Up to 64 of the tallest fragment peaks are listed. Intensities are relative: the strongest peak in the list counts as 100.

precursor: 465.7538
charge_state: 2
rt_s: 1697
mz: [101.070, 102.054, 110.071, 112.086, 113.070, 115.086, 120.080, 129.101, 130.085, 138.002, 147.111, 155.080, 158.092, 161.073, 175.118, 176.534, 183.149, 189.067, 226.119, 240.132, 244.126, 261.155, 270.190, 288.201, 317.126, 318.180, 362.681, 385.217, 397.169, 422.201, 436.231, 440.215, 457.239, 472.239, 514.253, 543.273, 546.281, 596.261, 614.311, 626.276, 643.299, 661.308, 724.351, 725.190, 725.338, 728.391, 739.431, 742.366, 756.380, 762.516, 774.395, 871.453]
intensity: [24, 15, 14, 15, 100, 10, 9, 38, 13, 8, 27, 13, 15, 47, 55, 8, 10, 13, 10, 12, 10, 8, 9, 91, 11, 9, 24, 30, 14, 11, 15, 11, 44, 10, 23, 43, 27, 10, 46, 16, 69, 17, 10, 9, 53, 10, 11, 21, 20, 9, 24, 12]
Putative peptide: RIDEELR
Confidence: secure, 99%
Error: +0.0 ppm
Bond coverage: 6 of 6
Precursor neutral mass: 929.493 Da
Peaks accounted for: imm. E (102.054), imm. R-17 (112.086), y1-17 (158.092), y1 (175.118), b2 (270.190), y2 (288.201), b3 (385.217), parent-17^2 (457.239), b4 (514.253), y4 (546.281), b5-17 (626.276), b5 (643.299), y5 (661.308), a6 (728.391), b6 (756.380), y6 (774.395)

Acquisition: Sampled organism(s): Blautia producta ATCC 27340 = DSM 2950. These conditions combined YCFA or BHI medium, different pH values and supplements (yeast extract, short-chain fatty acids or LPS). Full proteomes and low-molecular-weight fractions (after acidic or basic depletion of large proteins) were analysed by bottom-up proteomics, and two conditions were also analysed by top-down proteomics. The sample: strain: DSM 2950; genome: CP039126; material: cells; time: exponential phase; medium: YCFA; extract: low-molecular-weight fraction, basic depletion (ACN/TEAB). The digest was prepared with trypsin. Fragmentation technique: HCD.